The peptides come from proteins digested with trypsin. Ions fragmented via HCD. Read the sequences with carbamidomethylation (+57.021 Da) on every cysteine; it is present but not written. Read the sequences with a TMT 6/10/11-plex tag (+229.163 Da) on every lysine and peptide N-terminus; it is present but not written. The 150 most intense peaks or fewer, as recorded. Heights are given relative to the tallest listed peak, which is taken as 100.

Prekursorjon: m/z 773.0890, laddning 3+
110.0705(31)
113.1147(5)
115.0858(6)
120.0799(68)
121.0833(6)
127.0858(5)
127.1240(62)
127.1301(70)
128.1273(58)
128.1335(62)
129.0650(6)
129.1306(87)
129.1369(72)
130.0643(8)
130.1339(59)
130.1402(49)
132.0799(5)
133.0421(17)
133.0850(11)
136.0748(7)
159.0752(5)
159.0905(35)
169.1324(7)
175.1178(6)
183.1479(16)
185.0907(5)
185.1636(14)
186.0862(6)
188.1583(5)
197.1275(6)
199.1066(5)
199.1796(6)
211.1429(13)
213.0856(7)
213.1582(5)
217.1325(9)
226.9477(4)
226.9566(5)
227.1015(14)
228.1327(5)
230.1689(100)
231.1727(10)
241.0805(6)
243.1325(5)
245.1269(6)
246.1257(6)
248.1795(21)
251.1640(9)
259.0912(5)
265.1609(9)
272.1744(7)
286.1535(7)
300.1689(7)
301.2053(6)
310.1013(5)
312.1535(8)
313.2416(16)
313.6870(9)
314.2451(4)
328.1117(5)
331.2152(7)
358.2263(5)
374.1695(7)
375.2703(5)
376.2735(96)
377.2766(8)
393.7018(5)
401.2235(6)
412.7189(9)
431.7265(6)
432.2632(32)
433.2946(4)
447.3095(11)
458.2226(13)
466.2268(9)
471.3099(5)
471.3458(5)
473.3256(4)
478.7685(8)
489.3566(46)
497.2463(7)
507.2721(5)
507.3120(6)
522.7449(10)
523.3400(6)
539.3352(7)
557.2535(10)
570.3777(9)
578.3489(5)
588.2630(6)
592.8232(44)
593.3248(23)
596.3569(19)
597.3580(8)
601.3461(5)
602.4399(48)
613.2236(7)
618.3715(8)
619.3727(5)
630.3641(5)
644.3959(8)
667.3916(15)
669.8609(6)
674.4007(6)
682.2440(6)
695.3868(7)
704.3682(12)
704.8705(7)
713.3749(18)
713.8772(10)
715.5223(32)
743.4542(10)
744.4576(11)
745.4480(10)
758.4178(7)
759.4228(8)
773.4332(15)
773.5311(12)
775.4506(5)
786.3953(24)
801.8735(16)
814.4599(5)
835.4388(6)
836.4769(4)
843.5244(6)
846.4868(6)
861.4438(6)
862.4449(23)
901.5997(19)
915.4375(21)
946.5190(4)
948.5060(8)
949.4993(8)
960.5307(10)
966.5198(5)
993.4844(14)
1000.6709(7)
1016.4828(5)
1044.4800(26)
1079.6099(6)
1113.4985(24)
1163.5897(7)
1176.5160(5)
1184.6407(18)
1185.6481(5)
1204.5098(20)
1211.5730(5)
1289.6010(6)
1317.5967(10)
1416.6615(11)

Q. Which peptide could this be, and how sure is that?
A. TTPPCEECIVWLLLK (prob. 0.99)

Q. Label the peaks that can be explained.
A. 230.1689 is intact tag | 376.2735 is y1 | 129.1306 is reporter ion | 129.1369 is reporter ion | 127.1301 is reporter ion | 127.1240 is reporter ion | 128.1335 is reporter ion | 130.1339 is reporter ion | 128.1273 is reporter ion | 130.1402 is reporter ion | 602.4399 is y3 | 489.3566 is y2 | 159.0905 is immonium W | 432.2632 is b2 | 715.5223 is y4 | 1044.4800 is b7 | 786.3953 is b5 | 915.4375 is b6 | 1204.5098 is b8 | 901.5997 is y5 | 133.0421 is immonium C(cam) | 1416.6615 is b10 | 231.1727 is intact tag 13C | 1317.5967 is b9 | 377.2766 is y1 13C | 331.2152 is b1 | 613.2236 is internal-PPCEE | 1000.6709 is y6 | 1289.6010 is a9 | 1016.4828 is a7 | 1176.5160 is a8 | 471.3458 is y2-H2O

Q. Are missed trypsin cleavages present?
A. No site was missed.

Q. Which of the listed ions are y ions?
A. y1, y2, y3, y4, y5 and y6.

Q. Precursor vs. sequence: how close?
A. With a calculated m/z of 773.0949, the error comes to -7.6 ppm.

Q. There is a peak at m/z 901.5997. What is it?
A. The peak at m/z 901.5997 belongs to y5, i.e. the last 5 residues (WLLLK), charge 1+.